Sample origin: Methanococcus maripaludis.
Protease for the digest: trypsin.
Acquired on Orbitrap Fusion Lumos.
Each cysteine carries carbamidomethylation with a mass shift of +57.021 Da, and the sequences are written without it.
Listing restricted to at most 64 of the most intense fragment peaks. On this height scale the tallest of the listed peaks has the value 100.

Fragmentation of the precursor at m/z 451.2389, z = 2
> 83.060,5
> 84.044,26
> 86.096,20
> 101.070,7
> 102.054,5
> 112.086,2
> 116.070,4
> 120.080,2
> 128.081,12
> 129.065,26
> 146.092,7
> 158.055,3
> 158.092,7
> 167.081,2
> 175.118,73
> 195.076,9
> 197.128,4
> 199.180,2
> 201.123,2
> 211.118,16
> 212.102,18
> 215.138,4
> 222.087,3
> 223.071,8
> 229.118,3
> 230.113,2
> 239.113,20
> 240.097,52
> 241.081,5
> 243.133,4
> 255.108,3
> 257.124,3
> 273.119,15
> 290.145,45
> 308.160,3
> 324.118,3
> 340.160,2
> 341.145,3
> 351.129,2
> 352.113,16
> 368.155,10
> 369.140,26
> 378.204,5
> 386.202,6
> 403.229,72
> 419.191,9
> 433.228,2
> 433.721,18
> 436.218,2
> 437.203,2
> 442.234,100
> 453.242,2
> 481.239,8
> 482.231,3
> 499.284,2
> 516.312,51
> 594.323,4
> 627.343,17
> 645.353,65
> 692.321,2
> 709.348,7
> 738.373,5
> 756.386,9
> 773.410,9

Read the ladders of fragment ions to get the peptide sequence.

Precursor at m/z 451.2389 and 2+, hence neutral mass 900.463 Da.

y series, reading in from the C-terminus, initial value water plus a proton (19.018):
y1 175.118: +156.100 = R
y2 290.145: +115.027 = D
y3 403.229: +113.084 = L/I
y4 516.312: +113.083 = L/I
y5 645.353: +129.041 = E
y6 773.410: +128.057 = Q
From the final y ion to the whole peptide (MH+): 128.06 = Q

It matches QQELLDR, which is 900.466 Da by calculation. Note that the steps do not separate L from I.

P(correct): 99%
Marked peaks: y1 +R 175.118 | y2 +D 290.145 | y3 +L 403.229 | y4 +L 516.312 | y5 +E 645.353 | y6 +Q 773.410 | b2 +QQ 257.124 | y1-NH3 158.092 | y2-NH3 273.119 | y3-NH3 386.202 | y4-NH3 499.284 | y5-H2O 627.343 | y6-NH3 756.386 | y6-H2O 2+ 378.204 | b2-H2O 239.113 | b2-NH3 240.097 | b3-H2O 368.155 | b3-NH3 369.140 | b4-H2O 481.239 | b5-H2O 594.323 | b6-H2O 709.348 | a1 101.070 | parent-H2O 2+ 442.234 | internal-LD-CO 201.123 | internal-EL-CO 215.138 | internal-LD 229.118 | internal-EL 243.133 | immonium E-H2O 84.044 | immonium L/I 86.096 | immonium E 102.054 | immonium R-NH3 112.086